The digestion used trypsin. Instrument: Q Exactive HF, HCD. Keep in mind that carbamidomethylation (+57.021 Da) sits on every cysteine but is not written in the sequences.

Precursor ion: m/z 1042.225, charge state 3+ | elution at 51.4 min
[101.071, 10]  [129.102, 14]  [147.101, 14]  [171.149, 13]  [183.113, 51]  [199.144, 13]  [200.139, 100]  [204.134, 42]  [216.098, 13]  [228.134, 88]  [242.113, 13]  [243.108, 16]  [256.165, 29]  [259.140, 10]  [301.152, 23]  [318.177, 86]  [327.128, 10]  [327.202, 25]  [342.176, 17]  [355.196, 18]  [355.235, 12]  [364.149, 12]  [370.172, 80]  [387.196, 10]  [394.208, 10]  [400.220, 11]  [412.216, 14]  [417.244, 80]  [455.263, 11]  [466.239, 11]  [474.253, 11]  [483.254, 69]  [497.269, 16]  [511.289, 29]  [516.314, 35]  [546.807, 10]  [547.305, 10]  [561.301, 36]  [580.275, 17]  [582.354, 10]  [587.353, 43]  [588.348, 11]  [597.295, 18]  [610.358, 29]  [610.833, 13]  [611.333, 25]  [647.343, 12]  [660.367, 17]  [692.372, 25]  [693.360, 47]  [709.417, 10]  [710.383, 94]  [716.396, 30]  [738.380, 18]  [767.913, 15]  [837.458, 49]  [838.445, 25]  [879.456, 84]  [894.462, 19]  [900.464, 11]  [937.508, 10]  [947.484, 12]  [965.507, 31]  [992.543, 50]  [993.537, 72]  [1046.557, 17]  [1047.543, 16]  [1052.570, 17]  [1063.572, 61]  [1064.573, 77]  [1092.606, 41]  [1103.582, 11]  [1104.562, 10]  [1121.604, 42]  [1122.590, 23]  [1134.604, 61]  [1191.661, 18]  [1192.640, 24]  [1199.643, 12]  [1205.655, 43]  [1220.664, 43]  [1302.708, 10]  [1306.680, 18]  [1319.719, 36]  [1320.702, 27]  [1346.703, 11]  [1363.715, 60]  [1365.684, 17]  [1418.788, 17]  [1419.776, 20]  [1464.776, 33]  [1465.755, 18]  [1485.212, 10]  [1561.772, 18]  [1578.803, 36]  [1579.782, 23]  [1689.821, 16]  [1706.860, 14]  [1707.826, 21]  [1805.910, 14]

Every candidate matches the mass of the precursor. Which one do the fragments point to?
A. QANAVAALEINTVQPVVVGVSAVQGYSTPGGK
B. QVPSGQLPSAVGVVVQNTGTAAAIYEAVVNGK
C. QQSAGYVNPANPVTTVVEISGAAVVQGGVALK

Best fit: B

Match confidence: very high
Peak identities: 204.134 y2+ | 318.177 y3+ | 417.244 y4+ | 516.314 y5+ | 587.353 y6+ | 716.396 y7+ | 879.456 y8+ | 992.543 y9+ | 1063.572 y10+ | 1134.604 y11+ | 1205.655 y12+ | 1306.680 y13+ | 1363.715 y14+ | 1464.776 y15+ | 1578.803 y16+ | 1706.860 y17+ | 1805.910 y18+ | 228.134 b2+ | 412.216 b4+ | 597.295 b6+ | 710.383 b7+ | 894.462 b9+ | 965.507 b10+ | 1064.573 b11+ | 1121.604 b12+ | 1220.664 b13+ | 1319.719 b14+ | 1418.788 b15+ | 129.102 y1-H2O+ | 301.152 y3-NH3+ | 400.220 y4-NH3+ | 1346.703 y14-NH3+ | 1561.772 y16-NH3+ | 1689.821 y17-NH3+ | 993.537 y20-H2O++ | 1199.643 y25-NH3++ | 394.208 b4-H2O+ | 580.275 b6-NH3+ | 692.372 b7-H2O+ | 693.360 b7-NH3+ | 947.484 b10-H2O+ | 1046.557 b11-H2O+ | 1047.543 b11-NH3+ | 1103.582 b12-H2O+ | 1104.562 b12-NH3+ | 1302.708 b14-NH3+ | 101.071 a1+ | 200.139 a2+ | 937.508 a10+ | 171.149 VV-CO internal | 199.144 VV internal | 216.098 NT internal | 242.113 PSG internal | 243.108 QN internal | 256.165 VGV internal | 327.202 VVQ internal | 342.176 VQN internal | 355.196 PSAV internal | 355.235 VGVV internal | 364.149 YEA internal | 370.172 PSGQ internal | 483.254 PSGQL internal | 511.289 PSAVGV internal